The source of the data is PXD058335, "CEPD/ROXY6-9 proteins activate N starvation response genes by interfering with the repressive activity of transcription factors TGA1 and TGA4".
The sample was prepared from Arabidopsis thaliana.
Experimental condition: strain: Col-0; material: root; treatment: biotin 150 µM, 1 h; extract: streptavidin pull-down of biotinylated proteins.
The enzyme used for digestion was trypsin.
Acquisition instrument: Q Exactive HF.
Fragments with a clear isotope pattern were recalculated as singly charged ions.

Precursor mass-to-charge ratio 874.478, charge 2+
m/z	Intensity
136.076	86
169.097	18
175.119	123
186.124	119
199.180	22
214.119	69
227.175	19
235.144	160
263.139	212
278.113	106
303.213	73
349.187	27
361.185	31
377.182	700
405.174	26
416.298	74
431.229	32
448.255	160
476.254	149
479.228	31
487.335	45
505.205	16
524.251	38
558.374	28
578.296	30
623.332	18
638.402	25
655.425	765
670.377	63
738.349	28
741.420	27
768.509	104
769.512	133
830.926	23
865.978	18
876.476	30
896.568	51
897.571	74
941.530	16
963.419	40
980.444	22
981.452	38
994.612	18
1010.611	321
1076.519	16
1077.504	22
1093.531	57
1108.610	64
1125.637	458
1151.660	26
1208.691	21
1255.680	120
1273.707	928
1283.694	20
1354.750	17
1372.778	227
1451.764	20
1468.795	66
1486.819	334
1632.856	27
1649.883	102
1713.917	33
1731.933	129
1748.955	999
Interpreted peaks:
ion	m/z
y1	175.119
y2	303.213
y3	416.298
y4	487.335
y5	558.374
y6	655.425
y7	768.509
y8	896.568
y9	1010.611
y10	1125.637
b2	263.139
b3	377.182
b4	476.254
b6	738.349
b8	980.444
b9	1093.531
y6-NH3	638.402
y10-NH3	1108.610
y11-NH3	1255.680
y12-NH3	1354.750
y13-NH3	1468.795
b8-NH3	963.419
a2	235.144
a3	349.187
a4	448.255
internal PA	169.097
internal NV-CO	186.124
internal NV	214.119
internal YN	278.113
internal NVF	361.185
internal FDNQ	505.205
internal YNVF	524.251
immonium Y	136.076
Peptide call: VYNVFDNQLPAALKR (confidence 99%)
Formula: C80H126N22O22; Matched intensity: 55%; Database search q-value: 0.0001; Order taken from the database: V1-Y2